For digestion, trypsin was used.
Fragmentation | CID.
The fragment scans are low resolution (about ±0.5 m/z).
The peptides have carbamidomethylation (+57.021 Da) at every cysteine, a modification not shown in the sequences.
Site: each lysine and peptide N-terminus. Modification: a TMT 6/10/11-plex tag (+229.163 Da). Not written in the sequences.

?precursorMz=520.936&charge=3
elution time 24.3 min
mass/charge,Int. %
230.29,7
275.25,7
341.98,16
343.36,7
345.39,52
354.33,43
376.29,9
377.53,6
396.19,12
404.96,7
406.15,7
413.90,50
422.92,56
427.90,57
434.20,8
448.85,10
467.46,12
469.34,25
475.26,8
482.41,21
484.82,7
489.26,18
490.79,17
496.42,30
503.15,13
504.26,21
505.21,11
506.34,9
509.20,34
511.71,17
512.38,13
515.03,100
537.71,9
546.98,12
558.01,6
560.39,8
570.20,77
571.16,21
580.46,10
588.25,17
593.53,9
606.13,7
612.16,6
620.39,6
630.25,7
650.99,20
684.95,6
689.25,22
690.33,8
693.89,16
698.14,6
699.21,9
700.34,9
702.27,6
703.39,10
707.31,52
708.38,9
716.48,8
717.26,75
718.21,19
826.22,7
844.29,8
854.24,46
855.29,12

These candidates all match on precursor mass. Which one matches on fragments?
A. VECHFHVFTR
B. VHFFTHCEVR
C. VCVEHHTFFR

C - VCVEHHTFFR. Per candidate, the matched b and y ions number 3 for A, 2 for B and 15 for C.

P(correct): 99%
Fragment matches: 515.03 parent-H2O^3+; 570.20 y4; 717.26 b4; 427.90 b5^2+; 422.92 y6^2+; 707.31 y5; 413.90 b8^3+ or y6-H2O^2+; 854.24 b5; 354.33 y5^2+; 496.42 b6^2+; 689.25 y5-H2O or a4; 571.16 y4 isotope; 718.21 b4 isotope; 489.26 b2; 588.25 b3; 693.89 b9^2+; 855.29 b5 isotope; 546.98 b7^2+; 708.38 y5 isotope; 537.71 b7-H2O^2+; 844.29 y6; 684.95 b9-H2O^2+; 620.39 b8^2+